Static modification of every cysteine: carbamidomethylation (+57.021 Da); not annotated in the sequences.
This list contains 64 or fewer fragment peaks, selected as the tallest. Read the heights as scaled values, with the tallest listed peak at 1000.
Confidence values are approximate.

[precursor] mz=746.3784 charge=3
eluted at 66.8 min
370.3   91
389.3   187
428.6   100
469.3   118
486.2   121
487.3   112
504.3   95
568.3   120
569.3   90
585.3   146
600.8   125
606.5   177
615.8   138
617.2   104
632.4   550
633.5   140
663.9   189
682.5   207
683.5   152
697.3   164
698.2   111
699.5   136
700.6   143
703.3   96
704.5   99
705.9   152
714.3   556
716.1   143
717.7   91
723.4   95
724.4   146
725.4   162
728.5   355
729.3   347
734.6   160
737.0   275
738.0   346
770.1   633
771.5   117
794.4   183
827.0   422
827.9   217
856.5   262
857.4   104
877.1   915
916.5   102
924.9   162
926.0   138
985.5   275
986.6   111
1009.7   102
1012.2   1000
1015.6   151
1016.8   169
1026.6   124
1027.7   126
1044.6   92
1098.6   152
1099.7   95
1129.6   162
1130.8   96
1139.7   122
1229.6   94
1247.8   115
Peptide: SKGNVVNPDDIIESHGADTLR (99%)
Modified residues: none
Chemical formula: C93H153N29O35
Calculated monoisotopic mass: 2236.1084 Da
Precursor error: +2.2 ppm
Matched intensity: 33%
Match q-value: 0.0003
Source protein: Leucine--tRNA ligase (leuS, A0A7W0BWU9)
Observed mass: 2236.113 Da
Peak annotations:
370.3   91 b4-NH3
389.3   187 y3
428.6   100 ?
469.3   118 b5-NH3
486.2   121 ?
487.3   112 ?
504.3   95 y4
568.3   120 ?
569.3   90 ?
585.3   146 b6
600.8   125 ?
606.5   177 y11 2+
615.8   138 ?
617.2   104 ?
632.4   550 y6
633.5   140 y6 isotope
663.9   189 y12 2+
682.5   207 ?
683.5   152 ?
697.3   164 ?
698.2   111 ?
699.5   136 b7
700.6   143 ?
703.3   96 ?
704.5   99 ?
705.9   152 ?
714.3   556 ?
716.1   143 ?
717.7   91 y20 3+
723.4   95 ?
724.4   146 ?
725.4   162 ?
728.5   355 ?
729.3   347 ?
734.6   160 ?
737.0   275 ?
738.0   346 ?
770.1   633 y14 2+
771.5   117 ?
794.4   183 ?
827.0   422 y15 2+
827.9   217 ?
856.5   262 y8
857.4   104 y8 isotope
877.1   915 ?
916.5   102 ?
924.9   162 ?
926.0   138 ?
985.5   275 y9
986.6   111 y9 isotope
1009.7   102 ?
1012.2   1000 ?
1015.6   151 ?
1016.8   169 ?
1026.6   124 b10
1027.7   126 ?
1044.6   92 ?
1098.6   152 y10
1099.7   95 y10 isotope
1129.6   162 ?
1130.8   96 ?
1139.7   122 b11
1229.6   94 ?
1247.8   115 ?

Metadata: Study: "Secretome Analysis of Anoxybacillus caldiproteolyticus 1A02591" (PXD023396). Sample species: Thermaerobacillus caldiproteolyticus. Sample conditions: strain: 1A02591; material: culture supernatant (secretome); medium: casein medium (0.3% casein, 0.2% yeast extract, artificial seawater, pH 7.5); time: 12 h growth at 55°C; extract: TCA/acetone precipitated proteins, trypsin digest; genome: JAEILW000000000. Proteolysis: trypsin. Spectra from LTQ Orbitrap Elite, fragmentation method CID. Fragments were measured at unit resolution, so match them within 0.5 m/z.